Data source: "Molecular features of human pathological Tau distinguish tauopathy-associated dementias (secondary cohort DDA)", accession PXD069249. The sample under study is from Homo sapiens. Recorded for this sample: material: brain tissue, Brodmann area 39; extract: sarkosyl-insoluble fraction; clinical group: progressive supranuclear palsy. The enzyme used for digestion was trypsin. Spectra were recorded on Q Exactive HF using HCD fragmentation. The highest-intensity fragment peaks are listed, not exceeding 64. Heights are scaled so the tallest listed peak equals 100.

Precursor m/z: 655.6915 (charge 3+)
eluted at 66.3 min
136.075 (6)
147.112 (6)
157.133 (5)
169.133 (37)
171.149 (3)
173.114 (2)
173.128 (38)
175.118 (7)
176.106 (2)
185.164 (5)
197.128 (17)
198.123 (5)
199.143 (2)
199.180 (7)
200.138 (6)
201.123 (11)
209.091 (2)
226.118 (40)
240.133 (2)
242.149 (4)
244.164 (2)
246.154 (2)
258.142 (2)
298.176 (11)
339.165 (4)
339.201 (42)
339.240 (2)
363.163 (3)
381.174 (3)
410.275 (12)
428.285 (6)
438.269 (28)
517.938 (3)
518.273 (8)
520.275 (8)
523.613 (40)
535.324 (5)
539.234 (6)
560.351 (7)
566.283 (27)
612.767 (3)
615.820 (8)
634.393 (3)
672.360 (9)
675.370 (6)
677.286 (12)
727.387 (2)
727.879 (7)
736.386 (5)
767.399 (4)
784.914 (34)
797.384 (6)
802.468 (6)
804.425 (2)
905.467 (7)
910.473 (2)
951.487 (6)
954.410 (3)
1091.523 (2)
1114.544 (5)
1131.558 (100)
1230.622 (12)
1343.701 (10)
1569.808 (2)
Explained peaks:
- y1, 175.118
- y4, 560.351
- y5, 675.370
- y6, 804.425
- y7, 905.467
- y9, 1131.558
- y9²⁺, 566.283
- y10, 1230.622
- y10²⁺, 615.820
- y11, 1343.701
- y11²⁺, 672.360
- y12²⁺, 736.386
- y13²⁺, 784.914
- b2, 201.123
- b3, 298.176
- y9-NH3, 1114.544
- y12-H2O²⁺, 727.387
- y12-NH3²⁺, 727.879
- a2, 173.128
- int. PV-CO, 169.133
- int. PV, 197.128
- int. PQ-CO, 198.123
- int. PQ, 226.118
- int. EK-H2O, 240.133
- int. QL, 242.149
- int. EK, 258.142
- int. PQL, 339.201
- int. VPQL, 438.269
- int. PVPQL, 535.324
- int. PVPQLV, 634.393
Best candidate: SLPVPQLVPETEDEKKR (confidence 99%)
Modifications: none
Molecular formula: C86H145N23O29
Calculated mass: 1964.0579 Da
Mass error: -2.6 ppm
Intensity explained: 72%
Bond coverage: 12 of 16
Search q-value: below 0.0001
Taxon: Homo sapiens
Observed mass: 1964.053 Da
Residues the ladder does not order: S1-L2, P9-E10, E14-K16